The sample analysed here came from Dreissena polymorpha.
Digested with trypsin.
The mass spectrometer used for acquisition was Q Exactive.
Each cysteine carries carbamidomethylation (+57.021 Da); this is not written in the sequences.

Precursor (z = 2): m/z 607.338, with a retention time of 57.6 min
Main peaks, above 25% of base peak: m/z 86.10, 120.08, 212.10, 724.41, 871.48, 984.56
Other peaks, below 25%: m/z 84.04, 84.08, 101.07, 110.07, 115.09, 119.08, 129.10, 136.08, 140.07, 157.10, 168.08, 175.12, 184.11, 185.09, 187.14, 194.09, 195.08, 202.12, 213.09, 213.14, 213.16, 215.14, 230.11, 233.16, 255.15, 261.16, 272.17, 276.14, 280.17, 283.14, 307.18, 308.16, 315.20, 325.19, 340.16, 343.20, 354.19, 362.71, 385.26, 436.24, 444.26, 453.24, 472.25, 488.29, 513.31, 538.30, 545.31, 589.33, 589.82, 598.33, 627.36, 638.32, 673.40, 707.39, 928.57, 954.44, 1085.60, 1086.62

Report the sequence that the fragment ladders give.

Converting the precursor at m/z 607.338 (2+) to neutral mass gives 1212.661 Da.

Reading from the C-terminal end, the y series starts at water plus a proton (19.018):
y1 175.12: +156.10 = R
y2 272.17: +97.05 = P
y3 385.26: +113.09 = L/I
y4 513.31: +128.05 = Q
y5 627.36: +114.05 = N
y6 724.41: +97.05 = P
y7 871.48: +147.07 = F
y8 984.56: +113.08 = L/I
y9 1085.60: +101.04 = T
Taking the last y ion from MH+ leaves 128.07 = Q

b series, read from the N-terminus, starting from a proton (1.007):
b2 230.11: +229.10 = perhaps Q + T (order unknown)
b3 343.20: +113.09 = L/I

The match is QTLFPNQLPR (calculated mass 1212.662 Da). The mass differences alone cannot distinguish L from I.

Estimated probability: 99%
Explained peaks: y1 = 175.12, y2 = 272.17, y3 = 385.26, y4 = 513.31, y5 = 627.36, y6 = 724.41, y6^2 = 362.71, y7 = 871.48, y7^2 = 436.24, y8 = 984.56, y9 = 1085.60, b2 = 230.11, b3 = 343.20, y2-NH3 = 255.15, y6-NH3 = 707.39, y6-NH3^2 = 354.19, b2-H2O = 212.10, b2-NH3 = 213.09, b3-H2O = 325.19, b4-H2O = 472.25, a1 = 101.07, a2 = 202.12, a3 = 315.20, precursor-H2O^2 = 598.33, TL-CO internal = 187.14, TL internal = 215.14, LF-CO internal = 233.16, LF internal = 261.16, PNQ internal = 340.16, PNQL internal = 453.24, immonium Q-NH3 = 84.04, immonium L/I = 86.10, immonium F = 120.08